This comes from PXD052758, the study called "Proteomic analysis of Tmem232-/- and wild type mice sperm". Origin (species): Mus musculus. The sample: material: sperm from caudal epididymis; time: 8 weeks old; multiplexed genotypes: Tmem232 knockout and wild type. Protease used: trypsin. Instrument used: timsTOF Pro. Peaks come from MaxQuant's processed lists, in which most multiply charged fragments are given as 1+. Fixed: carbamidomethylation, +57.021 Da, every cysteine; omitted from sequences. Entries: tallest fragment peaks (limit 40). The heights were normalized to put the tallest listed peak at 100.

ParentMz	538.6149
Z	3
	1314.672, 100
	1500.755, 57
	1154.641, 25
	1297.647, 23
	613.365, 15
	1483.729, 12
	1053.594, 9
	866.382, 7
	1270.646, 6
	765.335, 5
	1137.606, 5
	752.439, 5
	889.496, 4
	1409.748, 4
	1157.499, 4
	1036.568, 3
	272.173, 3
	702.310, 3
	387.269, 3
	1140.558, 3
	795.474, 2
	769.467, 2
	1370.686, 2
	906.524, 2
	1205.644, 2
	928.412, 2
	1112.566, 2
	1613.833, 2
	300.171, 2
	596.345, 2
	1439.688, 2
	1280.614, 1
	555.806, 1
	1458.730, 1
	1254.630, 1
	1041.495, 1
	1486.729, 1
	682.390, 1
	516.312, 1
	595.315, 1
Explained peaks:
y3 +LVR: 387.269
y4 +E: 516.312
y5 +P: 613.365
y6 +R: 769.467
y7 +H: 906.524
y8 +F: 1053.594
y9 +T: 1154.641
y10 +C: 1314.672
y11 +W: 1500.755
b2 +LW: 300.171
y5-17: 596.345
y6-17: 752.439
y7-17: 889.496
y8-17: 1036.568
y9-17: 1137.606
y10-17: 1297.647
y11-17: 1483.729
a2: 272.173
p: 1613.833
Top candidate: LWCTFHRPELVR
Posterior probability: 99%
Modified residues: only the fixed ones | Theoretical neutral mass: 1612.8297 Da | Intensity explained: 84% | Bond coverage: 9 of 11 | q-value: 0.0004 | Protein: Aldo-keto reductase family 1, member C19 (Akr1c19, G3X9Y6) | Protein positions: 85-96 | Organism: Mus musculus